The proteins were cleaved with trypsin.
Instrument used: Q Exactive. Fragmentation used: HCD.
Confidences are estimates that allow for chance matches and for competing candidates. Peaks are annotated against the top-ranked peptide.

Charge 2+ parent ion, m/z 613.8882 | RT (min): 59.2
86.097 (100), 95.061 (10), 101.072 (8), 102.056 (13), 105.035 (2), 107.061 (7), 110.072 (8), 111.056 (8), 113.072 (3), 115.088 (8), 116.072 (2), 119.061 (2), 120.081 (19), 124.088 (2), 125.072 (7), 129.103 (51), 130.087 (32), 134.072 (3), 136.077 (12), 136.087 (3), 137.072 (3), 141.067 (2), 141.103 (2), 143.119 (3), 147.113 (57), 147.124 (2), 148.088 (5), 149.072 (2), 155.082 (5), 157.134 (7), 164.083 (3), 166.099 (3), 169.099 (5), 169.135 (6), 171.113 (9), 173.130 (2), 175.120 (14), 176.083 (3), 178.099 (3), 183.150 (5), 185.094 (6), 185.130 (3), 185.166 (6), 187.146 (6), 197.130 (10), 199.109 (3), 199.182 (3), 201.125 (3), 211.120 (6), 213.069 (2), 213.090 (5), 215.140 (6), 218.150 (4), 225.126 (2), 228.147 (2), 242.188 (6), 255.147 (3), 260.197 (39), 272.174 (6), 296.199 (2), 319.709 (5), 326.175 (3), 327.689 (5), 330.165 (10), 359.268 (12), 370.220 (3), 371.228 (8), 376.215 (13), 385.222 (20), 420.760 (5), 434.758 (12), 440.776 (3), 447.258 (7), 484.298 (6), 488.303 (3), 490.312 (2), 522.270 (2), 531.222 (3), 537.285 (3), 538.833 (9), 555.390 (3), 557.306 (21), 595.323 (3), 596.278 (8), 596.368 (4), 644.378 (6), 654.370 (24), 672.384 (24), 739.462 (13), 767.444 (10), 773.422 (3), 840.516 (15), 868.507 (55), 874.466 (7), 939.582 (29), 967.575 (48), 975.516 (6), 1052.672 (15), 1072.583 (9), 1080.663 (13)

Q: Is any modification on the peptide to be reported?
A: None to report.

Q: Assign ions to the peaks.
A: 147.113 y1, 260.197 y2, 359.268 y3, 555.390 y5, 228.147 b2, 488.303 b4, 672.384 b6, 385.222 b7^2, 868.507 b8, 434.758 b8^2, 967.575 b9, 484.298 b9^2, 1080.663 b10, 129.103 y1-18, 130.087 y1-17, 242.188 y2-18, 211.120 b2-17, 654.370 b6-18, 327.689 b6-18^2, 376.215 b7-18^2, 840.516 a8, 939.582 a9, 1052.672 a10, 169.135 int. PV-28, 185.094 int. PS, 197.130 int. PV, 296.199 int. PVV, 86.097 immonium L/I, 120.081 immonium F

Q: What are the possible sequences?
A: ARFLPSPVVIK
Match probability: 99%

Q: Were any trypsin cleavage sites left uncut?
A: 1, on the C-terminal side of R2.

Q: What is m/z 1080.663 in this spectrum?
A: It is b10 at m/z 1080.663: the first 10 residues (ARFLPSPVVI), charge 1+.

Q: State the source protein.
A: Cullin-3 (CUL3, Q13618, Homo sapiens), residues 732 to 742; number of other genes with the same peptide: 2.